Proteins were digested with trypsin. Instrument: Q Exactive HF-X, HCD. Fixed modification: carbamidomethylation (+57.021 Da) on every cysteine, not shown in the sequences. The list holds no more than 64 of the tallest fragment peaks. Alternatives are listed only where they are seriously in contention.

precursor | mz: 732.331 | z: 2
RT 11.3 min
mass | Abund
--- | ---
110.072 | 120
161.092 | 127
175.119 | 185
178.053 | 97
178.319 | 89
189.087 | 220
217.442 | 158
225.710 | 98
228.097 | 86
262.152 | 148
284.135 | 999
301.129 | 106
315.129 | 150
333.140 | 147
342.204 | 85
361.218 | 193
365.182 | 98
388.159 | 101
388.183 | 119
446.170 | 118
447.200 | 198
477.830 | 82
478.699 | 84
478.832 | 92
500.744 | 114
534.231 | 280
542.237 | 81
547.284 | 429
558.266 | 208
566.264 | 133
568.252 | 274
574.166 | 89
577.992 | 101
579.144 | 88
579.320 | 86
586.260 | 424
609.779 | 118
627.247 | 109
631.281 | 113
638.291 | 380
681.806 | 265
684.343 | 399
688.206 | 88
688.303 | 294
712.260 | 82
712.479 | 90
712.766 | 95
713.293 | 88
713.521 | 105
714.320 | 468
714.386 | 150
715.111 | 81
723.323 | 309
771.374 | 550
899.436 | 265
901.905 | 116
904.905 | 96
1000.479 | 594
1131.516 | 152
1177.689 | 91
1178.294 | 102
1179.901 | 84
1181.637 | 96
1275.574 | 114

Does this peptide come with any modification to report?
None to report.

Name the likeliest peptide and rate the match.
TSGSMTQSHGEVSR - secure, 99%

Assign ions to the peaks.
ion	m/z
imm(H)	110.072
a2	161.092
y1	175.119
b2	189.087
b3-H2O	228.097
y2	262.152
b4-H2O	315.129
b4	333.140
y3	361.218
b5-H2O	446.170
b10-H2O(2+)	478.699
y9(2+)	500.744
y5	547.284
y10(2+)	566.264
y11(2+)	609.779
y12(2+)	638.291
y13(2+)	681.806
y6	684.343
prec-H2O(2+)	723.323
y7	771.374
y8	899.436
y9	1000.479
y10	1131.516
y12	1275.574

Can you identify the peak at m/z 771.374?
m/z 771.374 = y7; the last 7 residues (SHGEVSR), charge 1+.

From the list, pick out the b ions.
b2 and b4.

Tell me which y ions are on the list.
y1, y2, y3, y5, y6, y7, y8, y9, y10, y11, y12 and y13.

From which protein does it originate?
Histone acetyltransferase ESA1 (A0A0F7SKU6), residues 265 to 278.